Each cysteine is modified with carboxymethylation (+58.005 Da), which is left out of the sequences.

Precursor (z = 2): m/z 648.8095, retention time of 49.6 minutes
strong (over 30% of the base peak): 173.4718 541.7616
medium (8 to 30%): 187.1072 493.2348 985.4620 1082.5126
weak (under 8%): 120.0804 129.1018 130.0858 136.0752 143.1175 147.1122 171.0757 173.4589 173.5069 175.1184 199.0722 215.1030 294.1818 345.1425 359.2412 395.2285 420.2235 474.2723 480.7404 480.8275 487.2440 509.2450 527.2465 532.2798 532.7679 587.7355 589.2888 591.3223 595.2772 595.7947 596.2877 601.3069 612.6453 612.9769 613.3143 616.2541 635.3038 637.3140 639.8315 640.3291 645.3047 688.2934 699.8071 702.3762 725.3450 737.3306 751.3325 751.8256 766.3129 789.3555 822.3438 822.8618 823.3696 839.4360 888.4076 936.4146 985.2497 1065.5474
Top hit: DVPPYSQDTFK - 99%
Molecular formula: C59H85N13O20 | Error: +0.8 ppm | Explained intensity: 58% | Bonds covered: 7 of 10 | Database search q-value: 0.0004 | Observed mass: 1295.604 Da | Order not shown by the fragments: D1-V2, S6-D8
Labelled peaks: {"y1": 147.1122, "y2": 294.1818, "y3": 395.2285, "y6": 725.3450, "y7": 888.4076, "y8": 985.4620, "y8²⁺": 493.2348, "y9": 1082.5126, "y9²⁺": 541.7616, "b2": 215.1030, "y1-H2O": 129.1018, "y1-NH3": 130.0858, "a2": 187.1072, "int(QDT)": 345.1425, "int(PPYSQD)": 688.2934, "imm. F": 120.0804, "imm. Y": 136.0752}

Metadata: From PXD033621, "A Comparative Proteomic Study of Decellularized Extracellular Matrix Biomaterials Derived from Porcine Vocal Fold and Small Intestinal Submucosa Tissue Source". Organism of origin: Sus scrofa. Sample conditions: material: vocal fold; treatment: decellularized. Proteolysis: trypsin. What were the spectra measured on? Orbitrap Fusion.